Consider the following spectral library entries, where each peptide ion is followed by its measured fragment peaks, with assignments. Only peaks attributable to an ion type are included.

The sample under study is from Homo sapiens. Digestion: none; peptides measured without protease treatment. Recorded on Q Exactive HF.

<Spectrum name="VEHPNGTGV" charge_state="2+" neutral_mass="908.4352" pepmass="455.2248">
<masses>110.071 118.086 157.097 159.076 175.108 201.124 229.119 276.156 366.178 370.173 526.264 544.275 577.275 634.296 663.322 707.349 717.334 735.344 764.371 774.355 775.338 792.365</masses>
<heights>23 43 13 6 79 13 12 7 70 6 7 7 11 28 7 13 70 53 14 45 8 100</heights>
<annotation>"immonium H" "y1" "y2-H2O" "internal GT" "y2" "a2" "b2" "y3" "b3" "internal PNGT" "y6-H2O" "y6" "b5" "b6" "y7-H2O" "a7" "b7-H2O" "b7" "a8" "b8-H2O" "b8-NH3" "b8"</annotation>
</Spectrum>
Confidence: firm

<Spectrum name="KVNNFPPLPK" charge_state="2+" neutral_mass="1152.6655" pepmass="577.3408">
<masses>120.081 129.103 147.113 226.156 244.166 308.198 357.251 439.232 454.304 551.358 586.301 603.327 698.428 700.382 797.433 812.471 882.524 893.492 909.487 910.519 926.514 1025.582</masses>
<heights>9 81 7 13 83 5 3 4 6 40 10 19 5 17 6 10 17 19 2 100 55 37</heights>
<annotation>"immonium F" "y1-H2O" "y1" "y2-H2O" "y2" "internal PPL" "y3" "b4-NH3" "y4" "y5" "b5-NH3" "b5" "y6" "b6" "b7" "y7" "a8" "b8-NH3" "y8-NH3" "b8" "y8" "y9"</annotation>
</Spectrum>
Confidence: firm

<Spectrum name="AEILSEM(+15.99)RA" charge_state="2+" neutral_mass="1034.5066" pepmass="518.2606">
<masses>173.093 199.181 201.088 227.176 314.172 361.680 393.193 418.222 522.235 545.270 609.268 658.354 704.342 722.353 771.438 835.437</masses>
<heights>25 11 53 5 32 5 9 5 12 27 100 32 3 93 23 49</heights>
<annotation>"a2" "internal IL-CO" "b2" "internal IL" "b3" "y6++" "y3" "y7++" "y4" "y5-CH4SO" "y5" "y6-CH4SO" "y6-H2O" "y6" "y7-CH4SO" "y7"</annotation>
</Spectrum>
Confidence: firm

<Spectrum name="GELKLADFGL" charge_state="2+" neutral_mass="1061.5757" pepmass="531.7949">
<masses>120.081 132.102 157.134 159.077 185.129 187.072 189.124 205.098 242.187 300.156 336.193 541.336 612.374 709.392 727.401 745.426 763.437 858.513 874.469 876.516 913.477 931.491</masses>
<heights>82 81 18 27 12 34 90 10 11 13 14 26 26 10 100 19 50 9 39 61 11 92</heights>
<annotation>"immonium F" "y1" "internal LA-CO" "a2" "internal LA" "b2" "y2" "internal FG" "internal LK" "b3" "y3" "b5" "b6" "b7-H2O" "b7" "y7-H2O" "y7" "y8-H2O" "b8" "y8" "b9-H2O" "b9"</annotation>
</Spectrum>
Confidence: firm